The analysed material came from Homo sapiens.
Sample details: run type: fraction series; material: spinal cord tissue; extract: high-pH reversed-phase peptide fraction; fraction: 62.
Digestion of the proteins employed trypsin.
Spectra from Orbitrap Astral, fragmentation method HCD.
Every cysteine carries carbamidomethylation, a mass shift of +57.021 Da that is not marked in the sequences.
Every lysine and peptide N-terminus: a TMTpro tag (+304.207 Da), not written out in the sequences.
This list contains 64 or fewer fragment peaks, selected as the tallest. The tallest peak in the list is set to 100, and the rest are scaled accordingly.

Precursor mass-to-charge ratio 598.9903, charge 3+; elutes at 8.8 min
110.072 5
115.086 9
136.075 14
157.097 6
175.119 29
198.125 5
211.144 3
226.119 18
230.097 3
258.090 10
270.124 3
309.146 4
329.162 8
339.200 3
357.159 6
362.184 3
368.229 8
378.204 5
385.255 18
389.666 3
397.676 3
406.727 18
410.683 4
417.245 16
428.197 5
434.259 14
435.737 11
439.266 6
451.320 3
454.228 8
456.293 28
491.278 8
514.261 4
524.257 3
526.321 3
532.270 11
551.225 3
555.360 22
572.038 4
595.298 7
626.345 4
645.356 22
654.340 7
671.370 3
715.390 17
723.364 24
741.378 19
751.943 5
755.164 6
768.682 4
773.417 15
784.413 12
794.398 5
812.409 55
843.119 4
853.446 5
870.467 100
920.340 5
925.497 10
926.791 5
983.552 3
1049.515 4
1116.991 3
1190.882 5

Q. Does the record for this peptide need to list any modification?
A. Nope.

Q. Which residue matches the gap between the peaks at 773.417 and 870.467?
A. Gap 97.050: proline (P), residue mass 97.053.

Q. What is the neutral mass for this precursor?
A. 1793.949 Da; that is (m/z − 1.00728) times 3.

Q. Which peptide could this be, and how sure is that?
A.
#1 EGYSALPQLDIER	high

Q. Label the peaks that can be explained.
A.
mz,ion
870.467,y7
812.409,b5
175.119,y1
723.364,b4-H2O
645.356,y5
741.378,b4
226.119,internal PQ
417.245,y3
773.417,y6
434.259,b1
136.075,Y immonium
784.413,a5
532.270,y4
435.737,y7^2
925.497,b6
454.228,internal PQLD
491.278,b2
654.340,b3
378.204,y6-H2O^2
853.446,y7-NH3
198.125,internal PQ-CO
794.398,b5-H2O
626.345,a3
514.261,y4-H2O
211.144,internal LP
983.552,y8
339.200,internal LPQ

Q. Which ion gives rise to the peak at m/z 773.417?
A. The m/z 773.417 peak is y6, meaning the last 6 residues (QLDIER), charge 1+.

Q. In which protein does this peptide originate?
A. Serine--tRNA ligase, mitochondrial (SARS2, Q9NP81), residues 50 to 62.